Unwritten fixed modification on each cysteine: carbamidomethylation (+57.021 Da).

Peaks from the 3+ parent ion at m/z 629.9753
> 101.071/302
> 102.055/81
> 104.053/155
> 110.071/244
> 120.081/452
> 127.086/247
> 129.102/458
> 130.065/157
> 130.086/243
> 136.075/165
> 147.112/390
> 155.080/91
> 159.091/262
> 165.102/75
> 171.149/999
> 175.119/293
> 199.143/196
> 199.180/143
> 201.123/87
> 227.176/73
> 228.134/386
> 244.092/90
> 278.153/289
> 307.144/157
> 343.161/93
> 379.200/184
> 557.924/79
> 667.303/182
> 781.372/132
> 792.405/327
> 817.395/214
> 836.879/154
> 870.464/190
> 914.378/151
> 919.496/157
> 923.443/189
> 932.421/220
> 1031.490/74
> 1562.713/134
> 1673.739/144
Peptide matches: {"VVQDLSGEHMGAVWTMK": "secure, 99%"}
PTMs: none; Intensity explained: 61%; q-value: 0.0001; Protein: WD repeat-containing protein 44 (WDR44, Q5JSH3); Residues: 502-518; Organism: Homo sapiens; Order not fixed by the main ion series: Q3-L5, S6-H9, G11-W14
Annotated peaks:
171.149 a2
129.102 y1-H2O
147.112 y1
228.134 internal VQ
792.405 y7
101.071 immonium Q
278.153 y2
159.091 immonium W
110.071 immonium H
130.086 y1-NH3
199.143 b2
923.443 y8
379.200 y3
667.303 y12²⁺
104.053 immonium M
836.879 y15-NH3²⁺
343.161 internal VQD
244.092 internal QD
201.123 internal LS
102.055 immonium E

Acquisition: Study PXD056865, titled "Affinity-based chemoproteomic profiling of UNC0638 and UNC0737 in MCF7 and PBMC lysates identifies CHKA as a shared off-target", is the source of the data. The sample was prepared from Homo sapiens. Conditions of this sample: strain: peripheral blood mononuclear cells; material: whole cell lysate; extract: affinity pull-down on immobilised UNC0965 (biotinylated UNC0638). enzyme=trypsin. Measured on Q Exactive. Where isotope peaks gave a fragment's charge, it was converted to its singly charged m/z.